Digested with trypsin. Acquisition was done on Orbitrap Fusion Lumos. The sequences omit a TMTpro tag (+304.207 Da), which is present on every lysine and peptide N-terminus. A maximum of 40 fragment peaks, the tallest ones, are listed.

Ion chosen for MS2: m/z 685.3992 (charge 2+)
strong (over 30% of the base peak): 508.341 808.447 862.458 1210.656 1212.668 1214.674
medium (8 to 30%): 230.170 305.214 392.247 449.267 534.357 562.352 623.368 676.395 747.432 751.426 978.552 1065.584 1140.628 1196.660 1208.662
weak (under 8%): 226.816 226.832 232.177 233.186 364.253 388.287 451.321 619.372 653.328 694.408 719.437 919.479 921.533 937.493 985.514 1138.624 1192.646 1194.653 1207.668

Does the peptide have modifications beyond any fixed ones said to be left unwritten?
Nope.

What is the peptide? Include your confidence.
SGIGGADGK, very strong, 99%

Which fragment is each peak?
y2 at 508.341, b7 at 862.458, y6 at 808.447, b3 at 562.352, b5 at 676.395, y8 at 978.552, a3 at 534.357, b1 at 392.247, b2 at 449.267, cleaved tag at 305.214, y3 at 623.368, b6 at 747.432, y5 at 751.426, b4 at 619.372, y1 at 451.321, b8 at 919.479, y7 at 921.533, y4 at 694.408, a6 at 719.437, a1 at 364.253

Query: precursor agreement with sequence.
The theoretical m/z is 685.4002, which gives an error of -1.4 ppm.

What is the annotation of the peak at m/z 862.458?
m/z 862.458 is due to b7, that is, the first 7 residues (SGIGGAD), charge 1+.